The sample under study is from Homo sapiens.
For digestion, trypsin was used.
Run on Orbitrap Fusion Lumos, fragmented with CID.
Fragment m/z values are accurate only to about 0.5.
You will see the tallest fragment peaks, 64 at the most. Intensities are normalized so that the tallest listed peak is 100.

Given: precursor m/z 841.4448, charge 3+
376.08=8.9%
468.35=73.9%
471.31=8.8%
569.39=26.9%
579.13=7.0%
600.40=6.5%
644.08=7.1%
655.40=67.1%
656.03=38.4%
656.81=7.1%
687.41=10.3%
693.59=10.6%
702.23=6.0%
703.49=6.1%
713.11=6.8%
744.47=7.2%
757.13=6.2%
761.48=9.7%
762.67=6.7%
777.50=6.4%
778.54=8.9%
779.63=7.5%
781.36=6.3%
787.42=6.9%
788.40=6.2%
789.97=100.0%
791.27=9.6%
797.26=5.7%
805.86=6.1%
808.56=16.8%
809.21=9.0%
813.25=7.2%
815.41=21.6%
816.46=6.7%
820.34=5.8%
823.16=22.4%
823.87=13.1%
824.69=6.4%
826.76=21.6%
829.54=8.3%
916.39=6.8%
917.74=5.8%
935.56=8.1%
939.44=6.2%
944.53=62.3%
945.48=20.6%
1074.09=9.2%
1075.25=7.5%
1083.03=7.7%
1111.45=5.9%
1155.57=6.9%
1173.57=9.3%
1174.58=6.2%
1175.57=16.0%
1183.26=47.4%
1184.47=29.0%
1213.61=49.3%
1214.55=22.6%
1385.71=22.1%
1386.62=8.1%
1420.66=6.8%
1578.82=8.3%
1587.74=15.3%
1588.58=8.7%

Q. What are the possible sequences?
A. (tmt)-AGLESGAEPGDGDSDTTK(tmt)K(tmt) (almost certain, 99%)

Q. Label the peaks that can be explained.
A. 935.56 is y4; 468.35 is y4++; 569.39 is y6++; 655.40 is y8++; 713.11 is y9++; 1578.82 is y11; 789.97 is y11++; 1083.03 is y17++; 1111.45 is y18++; 471.31 is b3; 600.40 is b4; 687.41 is b5; 744.47 is b6; 815.41 is b7; 944.53 is b8; 1213.61 is b11; 1385.71 is b13; 693.59 is b13++; 1587.74 is b15; 1074.09 is b18++ or y17-H2O++; 816.46 is b7 isotope; 945.48 is b8 isotope; 1214.55 is b11 isotope; 1386.62 is b13 isotope; 1588.58 is b15 isotope

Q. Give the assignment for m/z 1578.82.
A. The ion y11 accounts for m/z 1578.82: the last 11 residues (PGDGDSDTTKK), charge 1+.

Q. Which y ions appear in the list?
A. y4, y6, y8, y9, y11, y17 and y18.

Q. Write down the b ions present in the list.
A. b3, b4, b5, b6, b7, b8, b11, b13 and b15.